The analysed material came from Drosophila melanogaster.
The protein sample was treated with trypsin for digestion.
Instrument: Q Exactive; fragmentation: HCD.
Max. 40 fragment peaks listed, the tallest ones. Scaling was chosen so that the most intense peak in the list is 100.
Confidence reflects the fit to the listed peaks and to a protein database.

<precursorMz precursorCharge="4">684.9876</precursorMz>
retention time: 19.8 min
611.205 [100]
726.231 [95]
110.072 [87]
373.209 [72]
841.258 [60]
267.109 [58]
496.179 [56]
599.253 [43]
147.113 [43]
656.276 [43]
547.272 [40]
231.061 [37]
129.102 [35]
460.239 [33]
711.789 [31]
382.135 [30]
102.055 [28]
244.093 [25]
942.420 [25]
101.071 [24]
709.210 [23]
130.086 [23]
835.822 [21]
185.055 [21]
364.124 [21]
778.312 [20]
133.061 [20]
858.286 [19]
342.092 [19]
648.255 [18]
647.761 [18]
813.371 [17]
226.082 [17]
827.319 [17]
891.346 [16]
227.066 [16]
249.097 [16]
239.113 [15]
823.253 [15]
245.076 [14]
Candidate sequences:
1. HEDNDDDQDDENS[+79.9663]GEEEHSSPEK | secure
Precursor mass error: -0.1 ppm
Intensity explained: 85%
From protein: Chromosomal protein D1 (D1, P22058)
Position in protein: 234-256
Measured neutral mass: 2735.921 Da
Ion assignments: b5 611.205, b6 726.231, immonium H 110.072, y3 373.209, b7 841.258, b2 267.109, b4 496.179, y11-H3PO4^2 599.253, y1 147.113, y12-H3PO4^2 656.276, y5 547.272, int. DD 231.061, y1-H2O 129.102, y4 460.239, b3 382.135, immonium E 102.055, int. DQ 244.093, y8 942.420, immonium Q 101.071, b6-NH3 709.210, y1-NH3 130.086, y15-H3PO4^2 835.822, b3-H2O 364.124, y14-H3PO4^2 778.312, y7 813.371, int. ED-H2O 227.066, b2-H2O 249.097, a2 239.113, b7-H2O 823.253, int. ED 245.076